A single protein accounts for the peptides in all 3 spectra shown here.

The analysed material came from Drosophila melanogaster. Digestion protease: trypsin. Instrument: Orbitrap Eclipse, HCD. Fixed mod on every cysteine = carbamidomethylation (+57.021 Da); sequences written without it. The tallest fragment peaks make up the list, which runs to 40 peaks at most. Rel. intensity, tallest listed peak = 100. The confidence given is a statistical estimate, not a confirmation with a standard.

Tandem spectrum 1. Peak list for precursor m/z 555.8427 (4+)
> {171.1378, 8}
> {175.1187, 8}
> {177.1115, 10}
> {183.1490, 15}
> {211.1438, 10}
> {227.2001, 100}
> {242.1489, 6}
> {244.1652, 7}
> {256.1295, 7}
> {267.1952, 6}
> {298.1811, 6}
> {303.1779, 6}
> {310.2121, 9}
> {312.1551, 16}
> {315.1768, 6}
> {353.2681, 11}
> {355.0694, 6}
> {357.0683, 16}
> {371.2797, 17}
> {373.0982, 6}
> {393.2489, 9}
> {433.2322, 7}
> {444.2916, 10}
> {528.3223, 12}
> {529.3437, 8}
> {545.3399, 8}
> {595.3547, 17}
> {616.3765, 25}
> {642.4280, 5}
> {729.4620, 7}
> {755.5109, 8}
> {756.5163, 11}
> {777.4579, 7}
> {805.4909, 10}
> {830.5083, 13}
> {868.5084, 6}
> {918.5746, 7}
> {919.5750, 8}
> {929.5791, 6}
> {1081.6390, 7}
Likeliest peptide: KPQLQPLIYPLVTIATGVIR
Conf.: confident, 99%
Assignments:
y1	175.1187
y4	444.2916
y5	545.3399
y6	616.3765
y7	729.4620
y8	830.5083
y9	929.5791
b5	595.3547
b5^2	298.1811
b7	805.4909
b8	918.5746
b9	1081.6390
int(PLV)	310.2121
b8 iso1	919.5750

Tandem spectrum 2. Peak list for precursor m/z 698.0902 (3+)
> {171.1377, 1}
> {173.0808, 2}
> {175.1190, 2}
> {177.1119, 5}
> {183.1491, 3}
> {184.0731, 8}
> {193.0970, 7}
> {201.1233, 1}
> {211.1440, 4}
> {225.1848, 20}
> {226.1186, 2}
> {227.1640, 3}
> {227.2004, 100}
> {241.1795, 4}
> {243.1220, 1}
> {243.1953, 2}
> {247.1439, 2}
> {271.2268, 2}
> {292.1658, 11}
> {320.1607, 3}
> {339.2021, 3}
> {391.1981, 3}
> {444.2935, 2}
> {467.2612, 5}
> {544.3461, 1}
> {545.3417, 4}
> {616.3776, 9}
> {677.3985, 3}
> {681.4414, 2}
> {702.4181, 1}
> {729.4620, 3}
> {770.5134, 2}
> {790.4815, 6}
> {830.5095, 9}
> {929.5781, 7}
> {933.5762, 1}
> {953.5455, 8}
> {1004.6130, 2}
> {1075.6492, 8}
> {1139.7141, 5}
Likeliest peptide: PQLQPLIYPLVTIATGVIR
Conf.: confident, 99%
Assignments:
y1	175.1190
y4	444.2935
y5	545.3417
y6	616.3776
y7	729.4620
y8	830.5095
y9	929.5781
y11	1139.7141
b2	226.1186
b3	339.2021
b4	467.2612
b6	677.3985
b7	790.4815
b8	953.5455

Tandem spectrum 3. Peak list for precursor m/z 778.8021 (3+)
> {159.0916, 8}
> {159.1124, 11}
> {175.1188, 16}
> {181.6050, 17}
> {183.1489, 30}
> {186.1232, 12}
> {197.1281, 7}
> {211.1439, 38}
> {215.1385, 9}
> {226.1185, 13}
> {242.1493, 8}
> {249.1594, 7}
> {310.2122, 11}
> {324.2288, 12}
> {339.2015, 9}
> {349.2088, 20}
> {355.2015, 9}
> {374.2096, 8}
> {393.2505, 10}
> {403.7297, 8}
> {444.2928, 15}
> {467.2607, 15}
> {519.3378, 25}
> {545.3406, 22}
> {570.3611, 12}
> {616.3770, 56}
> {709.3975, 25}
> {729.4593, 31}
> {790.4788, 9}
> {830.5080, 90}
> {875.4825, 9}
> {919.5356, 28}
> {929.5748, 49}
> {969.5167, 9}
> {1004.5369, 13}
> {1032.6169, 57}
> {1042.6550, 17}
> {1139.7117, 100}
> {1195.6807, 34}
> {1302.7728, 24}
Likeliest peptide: NKPQLQPLIYPLVTIATGVIR
Conf.: confident, 99%
Assignments:
y1	175.1188
y4	444.2928
y5	545.3406
y6	616.3770
y7	729.4593
y8	830.5080
y9	929.5748
y10	1042.6550
y11	1139.7117
y11^2	570.3611
y12	1302.7728
b6	709.3975
b6^2	355.2015
b7^2	403.7297
b8	919.5356
b9	1032.6169
b10	1195.6807
b2-NH3	226.1185
int(PL-CO)	183.1489
int(TI-H2O)	197.1281
int(PL)	211.1439
int(TI)	215.1385
int(QL)	242.1493
int(PLV)	310.2122
int(PLI)	324.2288
int(PQL)	339.2015
int(IYP)	374.2096
int(PQLQ)	467.2607

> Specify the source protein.
Nucleolar complex protein 2 (Noc2, Q9VIF0).

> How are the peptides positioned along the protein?
NKPQLQPLIYPLVTIATGVIR (441-461), KPQLQPLIYPLVTIATGVIR (442-461), PQLQPLIYPLVTIATGVIR (443-461).

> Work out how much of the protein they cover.
21 of 766 residues; coverage 3%.